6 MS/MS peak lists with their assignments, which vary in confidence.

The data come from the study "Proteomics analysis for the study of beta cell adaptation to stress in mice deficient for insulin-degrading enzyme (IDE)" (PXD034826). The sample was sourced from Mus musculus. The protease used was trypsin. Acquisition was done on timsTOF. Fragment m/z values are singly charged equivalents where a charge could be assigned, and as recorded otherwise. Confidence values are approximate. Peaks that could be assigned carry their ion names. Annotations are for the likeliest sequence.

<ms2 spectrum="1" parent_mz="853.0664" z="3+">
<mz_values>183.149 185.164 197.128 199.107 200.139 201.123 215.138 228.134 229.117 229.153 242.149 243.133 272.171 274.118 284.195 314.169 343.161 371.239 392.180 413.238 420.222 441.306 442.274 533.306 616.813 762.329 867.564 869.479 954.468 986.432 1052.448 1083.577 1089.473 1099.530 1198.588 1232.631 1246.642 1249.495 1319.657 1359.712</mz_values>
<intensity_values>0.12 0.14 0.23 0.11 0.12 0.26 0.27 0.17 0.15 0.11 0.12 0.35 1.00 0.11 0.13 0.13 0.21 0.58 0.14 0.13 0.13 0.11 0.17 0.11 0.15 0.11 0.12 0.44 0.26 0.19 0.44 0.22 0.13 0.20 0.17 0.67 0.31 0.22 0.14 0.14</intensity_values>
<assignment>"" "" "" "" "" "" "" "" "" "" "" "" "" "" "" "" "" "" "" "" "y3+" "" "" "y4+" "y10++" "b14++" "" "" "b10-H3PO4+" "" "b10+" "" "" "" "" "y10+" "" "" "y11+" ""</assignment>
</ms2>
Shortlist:
1) RLSNAS[Phospho]ASGQWSPTSDWILSWK	very low
2) RLSNASAS[Phospho]GQWSPTSDWILSWK	very low
3) RLS[Phospho]NASASGQWSPTSDWILSWK	very low
The peaks do not settle the modification site.

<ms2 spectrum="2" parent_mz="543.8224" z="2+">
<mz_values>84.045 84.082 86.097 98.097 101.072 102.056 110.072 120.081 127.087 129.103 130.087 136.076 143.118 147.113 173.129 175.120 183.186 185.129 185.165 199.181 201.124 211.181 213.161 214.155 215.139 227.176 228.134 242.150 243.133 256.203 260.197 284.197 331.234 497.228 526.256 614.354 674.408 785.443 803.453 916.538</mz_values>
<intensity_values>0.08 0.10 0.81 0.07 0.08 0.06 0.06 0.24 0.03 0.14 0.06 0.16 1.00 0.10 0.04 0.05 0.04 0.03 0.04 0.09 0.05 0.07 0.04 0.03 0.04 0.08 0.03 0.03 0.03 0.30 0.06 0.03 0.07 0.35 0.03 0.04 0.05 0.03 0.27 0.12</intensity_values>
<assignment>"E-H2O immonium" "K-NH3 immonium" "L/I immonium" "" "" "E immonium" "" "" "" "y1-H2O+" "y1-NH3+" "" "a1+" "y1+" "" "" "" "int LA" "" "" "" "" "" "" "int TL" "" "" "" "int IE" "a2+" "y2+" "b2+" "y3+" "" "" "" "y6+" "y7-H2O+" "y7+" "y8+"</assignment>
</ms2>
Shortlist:
1) [Carbamidomethyl]-IIEETLALK	fairly high
Mods: carbamidomethylation on the N-terminus
Cleavages seen: 6 of 8
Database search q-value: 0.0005

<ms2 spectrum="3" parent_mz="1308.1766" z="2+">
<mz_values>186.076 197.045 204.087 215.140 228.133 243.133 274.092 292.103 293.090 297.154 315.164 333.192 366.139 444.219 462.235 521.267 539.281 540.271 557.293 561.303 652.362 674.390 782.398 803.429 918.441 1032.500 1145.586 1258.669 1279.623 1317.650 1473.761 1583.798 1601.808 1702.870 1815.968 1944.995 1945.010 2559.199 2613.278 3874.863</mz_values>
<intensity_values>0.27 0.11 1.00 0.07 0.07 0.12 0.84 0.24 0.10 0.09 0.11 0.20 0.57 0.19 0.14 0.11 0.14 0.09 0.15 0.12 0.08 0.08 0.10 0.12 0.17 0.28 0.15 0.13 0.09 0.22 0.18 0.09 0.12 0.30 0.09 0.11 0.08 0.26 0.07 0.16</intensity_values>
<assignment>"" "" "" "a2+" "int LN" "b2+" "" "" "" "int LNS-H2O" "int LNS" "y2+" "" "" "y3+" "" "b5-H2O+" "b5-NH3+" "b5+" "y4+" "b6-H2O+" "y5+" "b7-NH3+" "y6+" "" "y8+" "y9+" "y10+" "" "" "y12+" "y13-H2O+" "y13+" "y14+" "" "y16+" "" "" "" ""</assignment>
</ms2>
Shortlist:
1) ELLNSIELTQNTLINDELVEWK picked at isotope +1	fairly high
Mods: none
Cleavages seen: 14 of 21
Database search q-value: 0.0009

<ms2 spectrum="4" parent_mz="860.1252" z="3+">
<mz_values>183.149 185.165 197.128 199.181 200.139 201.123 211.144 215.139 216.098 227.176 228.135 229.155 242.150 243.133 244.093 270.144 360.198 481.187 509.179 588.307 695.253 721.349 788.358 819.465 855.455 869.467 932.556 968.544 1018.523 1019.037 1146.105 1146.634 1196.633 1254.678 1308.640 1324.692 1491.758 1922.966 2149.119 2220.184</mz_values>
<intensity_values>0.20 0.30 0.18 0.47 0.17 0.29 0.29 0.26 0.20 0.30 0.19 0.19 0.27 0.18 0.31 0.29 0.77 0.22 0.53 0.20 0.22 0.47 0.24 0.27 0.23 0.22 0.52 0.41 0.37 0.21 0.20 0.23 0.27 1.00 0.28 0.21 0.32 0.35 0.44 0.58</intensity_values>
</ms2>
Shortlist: no peptide assigned

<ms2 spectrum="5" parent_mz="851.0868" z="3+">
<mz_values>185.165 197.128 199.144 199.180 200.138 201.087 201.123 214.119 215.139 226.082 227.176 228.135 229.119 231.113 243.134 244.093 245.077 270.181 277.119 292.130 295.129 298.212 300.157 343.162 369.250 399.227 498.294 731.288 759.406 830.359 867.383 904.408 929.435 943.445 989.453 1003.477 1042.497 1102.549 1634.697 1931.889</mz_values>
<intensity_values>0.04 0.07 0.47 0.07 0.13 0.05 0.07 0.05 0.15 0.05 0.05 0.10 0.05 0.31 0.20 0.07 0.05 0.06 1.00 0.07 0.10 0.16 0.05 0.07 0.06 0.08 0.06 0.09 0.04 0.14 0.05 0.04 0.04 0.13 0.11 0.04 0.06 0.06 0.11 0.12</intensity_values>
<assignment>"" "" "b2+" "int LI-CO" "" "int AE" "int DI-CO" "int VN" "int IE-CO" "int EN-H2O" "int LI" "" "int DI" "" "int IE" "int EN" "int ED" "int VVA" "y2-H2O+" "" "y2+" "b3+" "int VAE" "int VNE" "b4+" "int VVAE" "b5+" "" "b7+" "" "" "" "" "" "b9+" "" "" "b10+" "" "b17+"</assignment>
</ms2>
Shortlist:
1) VVVAENFDDIVNEEDKDVLIEF	fairly high
Mods: none
Cleavages seen: 9 of 21
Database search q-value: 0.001

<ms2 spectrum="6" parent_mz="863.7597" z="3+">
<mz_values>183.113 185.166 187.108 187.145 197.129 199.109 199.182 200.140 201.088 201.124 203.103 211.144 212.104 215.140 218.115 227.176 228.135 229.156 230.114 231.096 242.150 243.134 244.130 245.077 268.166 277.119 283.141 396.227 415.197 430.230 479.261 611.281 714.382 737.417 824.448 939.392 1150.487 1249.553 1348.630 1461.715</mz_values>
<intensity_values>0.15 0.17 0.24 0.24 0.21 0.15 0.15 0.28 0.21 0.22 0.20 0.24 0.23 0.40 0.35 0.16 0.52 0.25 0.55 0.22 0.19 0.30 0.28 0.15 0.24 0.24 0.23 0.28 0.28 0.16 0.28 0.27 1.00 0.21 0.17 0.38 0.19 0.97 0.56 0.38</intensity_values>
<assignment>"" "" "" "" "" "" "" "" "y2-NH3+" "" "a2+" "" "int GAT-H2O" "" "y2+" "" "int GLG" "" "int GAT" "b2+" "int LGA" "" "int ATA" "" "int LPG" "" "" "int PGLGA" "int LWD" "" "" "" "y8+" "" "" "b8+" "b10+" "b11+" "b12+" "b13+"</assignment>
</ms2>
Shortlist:
1) TEYSSSHFPNVVLWDLPGLGATAQ	fairly high
Mods: none
Cleavages seen: 8 of 23
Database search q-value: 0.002